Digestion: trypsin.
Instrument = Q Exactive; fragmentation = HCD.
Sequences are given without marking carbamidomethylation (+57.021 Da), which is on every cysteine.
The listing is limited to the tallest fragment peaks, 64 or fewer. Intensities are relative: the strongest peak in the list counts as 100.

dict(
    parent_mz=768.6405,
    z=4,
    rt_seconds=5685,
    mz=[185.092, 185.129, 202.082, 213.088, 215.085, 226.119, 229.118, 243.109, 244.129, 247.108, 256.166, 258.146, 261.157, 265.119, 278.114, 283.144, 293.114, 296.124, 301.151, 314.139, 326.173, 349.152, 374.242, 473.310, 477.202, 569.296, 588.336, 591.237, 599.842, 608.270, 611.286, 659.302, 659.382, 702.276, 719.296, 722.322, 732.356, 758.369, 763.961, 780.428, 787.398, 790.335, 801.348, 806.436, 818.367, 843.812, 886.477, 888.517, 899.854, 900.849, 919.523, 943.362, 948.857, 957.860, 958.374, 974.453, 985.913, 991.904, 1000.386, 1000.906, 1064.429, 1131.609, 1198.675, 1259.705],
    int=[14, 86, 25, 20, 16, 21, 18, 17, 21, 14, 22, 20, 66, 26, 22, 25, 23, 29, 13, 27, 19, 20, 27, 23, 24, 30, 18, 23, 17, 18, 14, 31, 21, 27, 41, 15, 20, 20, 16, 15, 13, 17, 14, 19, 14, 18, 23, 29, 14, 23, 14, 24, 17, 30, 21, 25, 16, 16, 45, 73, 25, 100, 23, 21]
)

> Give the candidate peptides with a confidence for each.
LAAPSEYNQVEYFSNVKPDLFADVINK, probability 0.99

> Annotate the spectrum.
261.157 y2, 374.242 y3, 473.310 y4, 588.336 y5, 806.436 y7, 919.523 y8, 1131.609 y10, 1259.705 y11, 780.428 y14(2+), 185.129 b2, 256.166 b3, 569.296 b6, 732.356 b7, 974.453 b9, 244.129 y2-17, 301.151 SNV internal, 326.173 PDL internal, 349.152 FSN internal, 477.202 PSEY internal, 659.302 PDLFAD internal

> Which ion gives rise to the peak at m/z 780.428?
mz=780.428; ion=y14(2+); description=the last 14 residues (SNVKPDLFADVINK), charge 2+

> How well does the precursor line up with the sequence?
Since the calculated m/z is 768.6395, the error works out to +1.3 ppm.